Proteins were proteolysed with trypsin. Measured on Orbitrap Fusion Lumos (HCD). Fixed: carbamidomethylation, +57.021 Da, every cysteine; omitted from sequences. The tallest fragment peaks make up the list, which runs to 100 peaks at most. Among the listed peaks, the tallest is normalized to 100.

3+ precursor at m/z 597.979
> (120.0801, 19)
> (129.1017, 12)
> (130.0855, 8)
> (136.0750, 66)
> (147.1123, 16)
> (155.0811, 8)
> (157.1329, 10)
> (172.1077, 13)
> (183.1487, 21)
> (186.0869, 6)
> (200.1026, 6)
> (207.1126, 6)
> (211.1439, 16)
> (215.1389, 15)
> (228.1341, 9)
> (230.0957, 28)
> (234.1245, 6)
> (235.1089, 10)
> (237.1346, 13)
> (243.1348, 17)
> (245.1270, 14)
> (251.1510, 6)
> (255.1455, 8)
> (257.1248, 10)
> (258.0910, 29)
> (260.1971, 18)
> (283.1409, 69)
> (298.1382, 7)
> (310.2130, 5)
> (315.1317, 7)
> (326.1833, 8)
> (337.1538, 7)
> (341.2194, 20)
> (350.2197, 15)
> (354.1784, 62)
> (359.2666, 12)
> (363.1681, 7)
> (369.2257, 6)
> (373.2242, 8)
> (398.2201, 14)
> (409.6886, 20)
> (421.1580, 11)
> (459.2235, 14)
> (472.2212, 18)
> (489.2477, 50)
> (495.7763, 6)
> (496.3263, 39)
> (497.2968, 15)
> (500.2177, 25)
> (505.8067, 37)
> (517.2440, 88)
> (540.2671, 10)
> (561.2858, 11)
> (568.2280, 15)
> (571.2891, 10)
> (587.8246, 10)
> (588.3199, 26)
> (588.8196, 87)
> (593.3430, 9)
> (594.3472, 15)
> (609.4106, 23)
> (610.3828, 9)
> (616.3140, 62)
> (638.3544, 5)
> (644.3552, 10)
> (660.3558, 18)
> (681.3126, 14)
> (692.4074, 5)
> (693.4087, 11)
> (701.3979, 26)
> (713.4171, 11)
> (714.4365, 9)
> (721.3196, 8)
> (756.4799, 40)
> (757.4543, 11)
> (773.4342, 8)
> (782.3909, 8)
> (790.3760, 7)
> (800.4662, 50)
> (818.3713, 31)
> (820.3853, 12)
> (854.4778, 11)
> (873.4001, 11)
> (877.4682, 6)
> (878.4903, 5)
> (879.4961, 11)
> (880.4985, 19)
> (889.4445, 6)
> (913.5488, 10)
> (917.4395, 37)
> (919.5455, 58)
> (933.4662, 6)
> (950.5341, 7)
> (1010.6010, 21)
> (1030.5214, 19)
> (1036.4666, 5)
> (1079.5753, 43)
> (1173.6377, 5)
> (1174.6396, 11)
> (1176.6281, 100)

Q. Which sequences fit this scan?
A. PGQAYVPCYFIHVLK 99%

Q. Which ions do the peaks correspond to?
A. 120.0801 [Imm-F], 129.1017 [y1-H2O], 130.0855 [y1-NH3], 136.0750 [Imm-Y], 147.1123 [y1], 155.0811 [b2], 172.1077 [int QA-CO], 186.0869 [int GQ], 200.1026 [int QA], 207.1126 [int AY-CO], 230.0957 [int PC-CO], 235.1089 [int AY], 237.1346 [int HV], 251.1510 [int IH], 255.1455 [a3], 257.1248 [int GQA], 258.0910 [int PC], 260.1971 [y2], 283.1409 [b3], 326.1833 [a4], 337.1538 [b4-NH3], 350.2197 [int IHV], 354.1784 [b4], 359.2666 [y3], 363.1681 [int QAY], 398.2201 [int FIH], 421.1580 [int PCY], 489.2477 [a5], 496.3263 [y4], 500.2177 [b5-NH3], 517.2440 [b5], 561.2858 [int YFIH], 568.2280 [int PCYF], 588.3199 [a6], 588.8196 [y9^2], 609.4106 [y5], 616.3140 [b6], 638.3544 [y10^2], 681.3126 [int PCYFI], 756.4799 [y6], 818.3713 [int PCYFIH], 873.4001 [b8], 919.5455 [y7], 1036.4666 [b9], 1079.5753 [y8], 1176.6281 [y9]

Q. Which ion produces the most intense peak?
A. Ion y9 is the peak at m/z 1176.6281: the last 9 residues (PCYFIHVLK), charge 1+.

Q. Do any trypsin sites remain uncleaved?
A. The peptide contains none.

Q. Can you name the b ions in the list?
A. b2, b3, b4, b5, b6, b8 and b9.